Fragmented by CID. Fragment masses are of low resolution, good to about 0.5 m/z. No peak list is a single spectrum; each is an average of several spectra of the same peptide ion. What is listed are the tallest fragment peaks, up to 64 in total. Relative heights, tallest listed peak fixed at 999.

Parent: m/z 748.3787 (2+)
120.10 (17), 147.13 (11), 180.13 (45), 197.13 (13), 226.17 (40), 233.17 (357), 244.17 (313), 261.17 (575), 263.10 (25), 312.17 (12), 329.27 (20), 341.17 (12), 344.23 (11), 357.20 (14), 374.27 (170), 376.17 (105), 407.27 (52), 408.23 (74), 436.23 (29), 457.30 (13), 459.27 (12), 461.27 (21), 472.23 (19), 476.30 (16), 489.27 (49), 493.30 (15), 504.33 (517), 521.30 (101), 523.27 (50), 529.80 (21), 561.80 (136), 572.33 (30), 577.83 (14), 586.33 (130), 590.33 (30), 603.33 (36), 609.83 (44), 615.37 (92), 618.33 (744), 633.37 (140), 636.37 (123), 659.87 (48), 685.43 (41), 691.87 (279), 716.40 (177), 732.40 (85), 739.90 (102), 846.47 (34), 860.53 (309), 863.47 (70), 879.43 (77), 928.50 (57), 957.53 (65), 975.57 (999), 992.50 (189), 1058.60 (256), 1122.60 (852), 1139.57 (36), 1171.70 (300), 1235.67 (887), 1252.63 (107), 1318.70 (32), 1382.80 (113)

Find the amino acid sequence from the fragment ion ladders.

With a charge of 2+, the precursor at m/z 748.3787 amounts to 1494.743 Da as a neutral molecule.

Reading the y ions from the C-terminus, with water plus a proton (19.018) as the start:
y1 147.13: +128.11 = K/Q
y2 244.17: +97.04 = P
y3 407.27: +163.10 = Y
y4 504.33: +97.06 = P
y5 633.37: +129.04 = E
y7 860.53: +227.16 = possibly A + R, or K/Q + V, or L/I + N (order not shown)
y8 975.57: +115.04 = D
y9 1122.60: +147.03 = possibly F, or M(+15.99)
y10 1235.67: +113.07 = L/I
y11 1382.80: +147.13 = F
MH+ - last y ion: 112.95 = L/I

b series, read from the N-terminus, beginning at a proton (1.007):
b2 261.17: +260.16 = possibly E + M, or F + L/I, or L/I + M(+15.99), or P + Y (order not shown)
b3 374.27: +113.10 = L/I
b4 521.30: +147.03 = possibly F, or M(+15.99)
b5 636.37: +115.07 = D
b7 863.47: +227.10 = possibly A + R, or K/Q + V, or L/I + N (order not shown)
b8 992.50: +129.03 = E
b10 1252.63: +260.13 = possibly E + M, or F + L/I, or L/I + M(+15.99), or P + Y (order not shown)
Delta mass, final b ion to full peptide (MH+ minus water): 225.11 = possibly K/Q + P (order not shown)

From these steps alone: LFL<147.03>D<227.10>EPYP(K/Q). L = Leu or Ile.

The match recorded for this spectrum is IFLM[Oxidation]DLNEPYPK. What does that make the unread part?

M[Oxidation] weighs 147.035, for the gap of 147.03.
LN weighs 227.127, for the gap of 227.10.
Its calculated mass is 1494.743 Da, and the precursor gives 1494.743.

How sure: secure
Peaks accounted for:
147.13	y1
244.17	y2
407.27	y3
504.33	y4
633.37	y5
860.53	y7
975.57	y8
1122.60	y9
561.80	y9(2+)
1235.67	y10
1382.80	y11
691.87	y11(2+)
261.17	b2
374.27	b3
521.30	b4
636.37	b5
863.47	b7
992.50	b8
1252.63	b10
226.17	y2-H2O
615.37	y5-H2O
957.53	y8-H2O
732.40	b6-NH3
846.47	b7-NH3
233.17	a2
618.33	b5-H2O or y10(2+)
120.10	immonium F